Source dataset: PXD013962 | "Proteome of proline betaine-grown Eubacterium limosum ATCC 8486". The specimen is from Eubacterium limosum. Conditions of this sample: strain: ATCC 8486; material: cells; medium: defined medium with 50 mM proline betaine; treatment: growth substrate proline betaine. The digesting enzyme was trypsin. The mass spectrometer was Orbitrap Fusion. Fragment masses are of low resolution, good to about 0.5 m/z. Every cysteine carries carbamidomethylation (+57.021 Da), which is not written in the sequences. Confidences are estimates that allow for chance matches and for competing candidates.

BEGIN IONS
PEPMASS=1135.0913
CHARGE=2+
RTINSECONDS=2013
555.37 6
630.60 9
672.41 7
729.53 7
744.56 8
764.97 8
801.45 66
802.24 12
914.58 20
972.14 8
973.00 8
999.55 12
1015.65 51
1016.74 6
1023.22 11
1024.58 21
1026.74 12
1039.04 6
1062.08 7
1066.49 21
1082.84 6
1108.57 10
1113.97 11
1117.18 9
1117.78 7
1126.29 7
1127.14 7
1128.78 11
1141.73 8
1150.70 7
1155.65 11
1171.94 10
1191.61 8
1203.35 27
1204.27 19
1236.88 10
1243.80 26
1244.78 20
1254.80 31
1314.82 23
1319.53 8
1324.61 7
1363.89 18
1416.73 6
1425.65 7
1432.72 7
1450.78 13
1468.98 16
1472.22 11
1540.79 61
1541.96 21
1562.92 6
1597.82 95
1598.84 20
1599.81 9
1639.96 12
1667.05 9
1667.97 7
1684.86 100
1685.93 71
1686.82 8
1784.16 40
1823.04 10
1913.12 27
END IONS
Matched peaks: {"1684.86": "y16", "1597.82": "y15", "1685.93": "y16 M+1", "801.45": "y7", "1540.79": "y14", "1015.65": "y9", "1784.16": "y17", "1254.80": "b13", "1913.12": "b19", "1243.80": "y11", "1314.82": "y12", "1541.96": "y14 M+1", "914.58": "y8", "1244.78": "y11 M+1", "1598.84": "y15 M+1", "1468.98": "b15", "1450.78": "b15-H2O", "999.55": "y19²⁺", "1639.96": "b17", "1026.74": "b11", "1128.78": "y10", "1236.88": "b13-H2O", "630.60": "y5", "1667.05": "y16-H2O", "1141.73": "b12", "744.56": "y6", "672.41": "b7", "1126.29": "precursor-H2O²⁺", "729.53": "b8", "1425.65": "y13-H2O", "1016.74": "y9 M+1"}
Candidates, best first:
* VGDTIVSGPEADITIGNCLPLK, probability 99%
Chemical formula: C98H165N25O34S
Monoisotopic mass: 2268.1671 Da
Mass error: +0.4 ppm
Matched intensity: 71%
Cleavages seen: 14 of 21
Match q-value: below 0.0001
Observed mass: 2268.168 Da